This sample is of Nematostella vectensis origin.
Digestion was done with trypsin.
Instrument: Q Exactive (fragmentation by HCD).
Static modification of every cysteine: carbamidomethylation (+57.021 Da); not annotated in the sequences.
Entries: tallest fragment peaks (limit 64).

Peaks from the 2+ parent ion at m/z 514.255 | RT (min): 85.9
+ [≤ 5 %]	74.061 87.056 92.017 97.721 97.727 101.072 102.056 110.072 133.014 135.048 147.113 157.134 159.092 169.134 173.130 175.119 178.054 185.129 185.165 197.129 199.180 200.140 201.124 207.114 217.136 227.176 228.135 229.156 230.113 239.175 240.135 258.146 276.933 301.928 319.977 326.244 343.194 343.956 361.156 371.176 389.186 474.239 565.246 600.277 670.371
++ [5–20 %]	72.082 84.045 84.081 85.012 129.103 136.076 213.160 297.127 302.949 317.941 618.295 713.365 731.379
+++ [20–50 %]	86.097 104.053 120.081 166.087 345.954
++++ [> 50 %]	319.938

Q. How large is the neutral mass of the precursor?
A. 1026.495 Da = 2 × (m/z − 1.00728).

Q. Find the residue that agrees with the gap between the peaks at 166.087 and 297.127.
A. The residue matching the gap of 131.040 is methionine (M), residue mass 131.040.

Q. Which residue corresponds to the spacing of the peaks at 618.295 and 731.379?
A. The two peaks differ by 113.084; this matches leucine or isoleucine (L/I), residue mass 113.084.

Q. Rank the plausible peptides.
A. EKMTQIMF (confidence 95%)

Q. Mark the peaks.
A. 166.09 (y1); 297.13 (y2); 258.15 (b2); 389.19 (b3); 618.30 (b5); 731.38 (b6); 240.14 (b2-H2O); 371.18 (b3-H2O); 600.28 (b5-H2O); 713.37 (b6-H2O); 102.06 (a1); 361.16 (internal MTQ); 474.24 (internal MTQI); 74.06 (imm(T)); 84.05 (imm(E-H2O)); 84.08 (imm(K-NH3)); 86.10 (imm(L/I)); 101.07 (imm(Q)); 104.05 (imm(M)); 120.08 (imm(F))

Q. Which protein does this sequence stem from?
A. Actin (NEMVEDRAFT_v1g213250, A7SJK6), residues 119 to 126; it is shared, with other genes numbering 7.

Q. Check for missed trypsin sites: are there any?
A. 1, on the C-terminal side of K2.